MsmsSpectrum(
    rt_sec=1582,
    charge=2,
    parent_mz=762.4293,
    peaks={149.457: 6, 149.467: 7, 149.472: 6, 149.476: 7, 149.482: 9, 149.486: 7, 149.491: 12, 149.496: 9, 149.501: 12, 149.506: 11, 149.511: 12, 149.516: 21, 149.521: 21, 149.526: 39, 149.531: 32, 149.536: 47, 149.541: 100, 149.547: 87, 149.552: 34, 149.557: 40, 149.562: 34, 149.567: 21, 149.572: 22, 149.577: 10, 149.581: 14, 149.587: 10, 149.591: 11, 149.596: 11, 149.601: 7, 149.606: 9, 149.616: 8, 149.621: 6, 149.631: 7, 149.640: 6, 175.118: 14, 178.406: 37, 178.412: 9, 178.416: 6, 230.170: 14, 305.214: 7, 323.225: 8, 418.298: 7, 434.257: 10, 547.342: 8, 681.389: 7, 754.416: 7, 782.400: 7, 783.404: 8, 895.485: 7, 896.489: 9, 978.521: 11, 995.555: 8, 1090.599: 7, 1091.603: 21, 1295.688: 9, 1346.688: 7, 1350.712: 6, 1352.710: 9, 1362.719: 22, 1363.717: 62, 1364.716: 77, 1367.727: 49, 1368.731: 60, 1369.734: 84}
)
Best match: [+304.2071]-EYNALVAQGVR [strong]
Chemical formula: C61[13C]7H111N17[15N]2O20
Intensity explained: 4%
Bond coverage: 4 of 10
Protein match: Mth938 domain-containing protein (AAMDC, Q9H7C9)
Taxon: Homo sapiens
Observed mass: 1522.844 Da
Residues whose order the peaks leave open: Y2-A4, V6-V10
Ions assigned: 175.118 y1, 305.214 cleaved tag, 434.257 b1, 782.400 b4, 895.485 b5, 1090.599 y10

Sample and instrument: Sample source (organism): Homo sapiens. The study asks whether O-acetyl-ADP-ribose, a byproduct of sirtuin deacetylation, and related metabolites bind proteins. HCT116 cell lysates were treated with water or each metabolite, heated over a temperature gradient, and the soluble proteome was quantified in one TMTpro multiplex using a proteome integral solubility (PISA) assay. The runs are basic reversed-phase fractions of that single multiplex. Sample conditions: strain: HCT116; material: cell lysate; extract: soluble fraction after 48-58 °C heat gradient; multiplexed treatments: water control, O-acetyl-ADP-ribose, ADP-ribose, nicotinamide, NAD, AMP (1 mM each). Cleavage enzyme: trypsin. Spectra were recorded on Orbitrap Fusion Lumos using HCD fragmentation.